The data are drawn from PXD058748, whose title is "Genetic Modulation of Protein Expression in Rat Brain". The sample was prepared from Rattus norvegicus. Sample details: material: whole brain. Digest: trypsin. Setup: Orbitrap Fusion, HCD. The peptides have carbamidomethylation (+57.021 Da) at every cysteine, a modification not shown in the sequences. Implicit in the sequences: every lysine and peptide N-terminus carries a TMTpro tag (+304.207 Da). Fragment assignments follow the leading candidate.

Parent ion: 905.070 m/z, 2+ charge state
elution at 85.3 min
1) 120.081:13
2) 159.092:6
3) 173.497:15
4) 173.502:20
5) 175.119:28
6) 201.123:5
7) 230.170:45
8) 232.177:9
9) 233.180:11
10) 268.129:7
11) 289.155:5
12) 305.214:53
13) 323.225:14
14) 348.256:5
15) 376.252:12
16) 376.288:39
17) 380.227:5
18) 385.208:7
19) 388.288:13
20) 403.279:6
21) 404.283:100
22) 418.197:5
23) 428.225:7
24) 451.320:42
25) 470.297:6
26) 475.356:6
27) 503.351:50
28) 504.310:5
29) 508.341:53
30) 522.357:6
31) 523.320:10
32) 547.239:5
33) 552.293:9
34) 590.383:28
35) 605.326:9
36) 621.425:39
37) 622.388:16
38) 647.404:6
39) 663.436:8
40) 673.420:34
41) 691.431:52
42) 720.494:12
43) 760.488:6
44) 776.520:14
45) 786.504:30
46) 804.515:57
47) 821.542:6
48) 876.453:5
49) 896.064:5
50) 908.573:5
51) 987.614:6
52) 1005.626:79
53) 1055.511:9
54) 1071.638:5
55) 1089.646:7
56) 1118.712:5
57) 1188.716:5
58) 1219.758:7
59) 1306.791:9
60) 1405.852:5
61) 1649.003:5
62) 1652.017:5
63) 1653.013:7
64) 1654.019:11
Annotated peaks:
* 451.320 = y1 +K
* 508.341 = y2 +G
* 621.425 = y3 +L
* 720.494 = y4 +V
* 821.542 = y5 +T
* 908.573 = y6 +S
* 1005.626 = y7 +P
* 1118.712 = y8 +L
* 1219.758 = y9 +T
* 1306.791 = y10 +S
* 1405.852 = y11 +V
* 404.283 = b1 +V
* 503.351 = b2 +V
* 590.383 = b3 +S
* 691.431 = b4 +T
* 804.515 = b5 +L
* 1089.646 = b8 +PST
* 1188.716 = b9 +V
* 987.614 = y7-H2O
* 673.420 = b4-H2O
* 786.504 = b5-H2O
* 1071.638 = b8-H2O
* 376.288 = a1
* 475.356 = a2
* 663.436 = a4
* 776.520 = a5
* 896.064 = prec-H2O++
* 201.123 = internal-TV
* 385.208 = internal-PSTV
* 305.214 = cleaved tag
First choice: VVSTLPSTVLGK
Posterior probability: 0.99
PTMs: only the fixed ones; Chemical formula: C70[13C]14H147N15[15N]4O23; From protein: Glucocorticoid modulatory element-binding protein 2 (Gmeb2, O88873)